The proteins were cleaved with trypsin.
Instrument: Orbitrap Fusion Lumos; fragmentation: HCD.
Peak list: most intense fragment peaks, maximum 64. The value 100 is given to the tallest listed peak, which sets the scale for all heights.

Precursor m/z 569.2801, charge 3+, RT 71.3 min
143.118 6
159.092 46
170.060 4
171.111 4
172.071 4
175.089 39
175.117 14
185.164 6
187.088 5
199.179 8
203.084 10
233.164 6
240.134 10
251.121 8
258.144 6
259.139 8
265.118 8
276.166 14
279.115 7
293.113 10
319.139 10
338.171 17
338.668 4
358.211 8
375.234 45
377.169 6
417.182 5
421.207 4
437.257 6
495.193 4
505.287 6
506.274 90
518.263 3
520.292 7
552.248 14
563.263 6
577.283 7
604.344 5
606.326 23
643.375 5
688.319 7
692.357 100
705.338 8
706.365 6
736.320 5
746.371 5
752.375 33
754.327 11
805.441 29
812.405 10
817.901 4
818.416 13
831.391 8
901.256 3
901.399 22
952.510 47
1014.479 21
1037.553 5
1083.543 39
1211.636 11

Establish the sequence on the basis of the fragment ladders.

The 3+ precursor ion, m/z 569.2801, has neutral mass 1704.818 Da.

y fragments, read from the C-terminus, starting with one water and one proton (19.018):
y1 175.117: +156.099 = R
y2 276.166: +101.049 = T
y3 375.234: +99.068 = V
y4 506.274: +131.040 = M
y5 692.357: +186.083 = W
y6 805.441: +113.084 = L/I
y7 952.510: +147.069 = F
y8 1083.543: +131.033 = M
y9 1211.636: +128.093 = K
Between the last y ion and the whole peptide (MH+): 494.19 = a stretch of undetermined residues

b ladder, starting at 1.007 for a proton, read from the N-terminus:
b2 203.084: +202.077 = a gap that fits A + M, or D + S, or T + T (order open)
b4 495.193: +292.109 = a gap that fits E + Y (order open)
b6 754.327: +259.134 = a gap that fits K + M (order open)
b7 901.399: +147.072 = F
b8 1014.479: +113.080 = L/I

These steps get as far as [202.077 Da][292.109 Da]KMFLWMVTR, leaving the gaps open. Read L as L or I.

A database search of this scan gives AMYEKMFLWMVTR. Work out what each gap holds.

Gap 202.077 -> AM (202.078)
Gap 292.109 -> YE (292.106)
Total: 1704.819 Da calculated, 1704.818 Da from the precursor.

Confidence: near certain
What each peak is: y5 at 692.36 | y4 at 506.27 | y7 at 952.51 | imm(W) at 159.09 | y3 at 375.23 | y8 at 1083.54 | a2 at 175.09 | y11++ at 752.38 | y6 at 805.44 | y9++ at 606.33 | b7 at 901.40 | b8 at 1014.48 | y5-NH3++ at 338.17 | y1 at 175.12 | y2 at 276.17 | MYEK internal at 552.25 | y9 at 1211.64 | b6 at 754.33 | YE internal at 293.11 | EK-H2O internal at 240.13 | b2 at 203.08 | YE-CO internal at 265.12 | MF-CO internal at 251.12 | y2-NH3 at 259.14 | y3-NH3 at 358.21 | KMFL internal at 520.29 | MF internal at 279.12 | EK internal at 258.14 | b6-H2O at 736.32 | YEK internal at 421.21 | b4 at 495.19 | y12++ at 817.90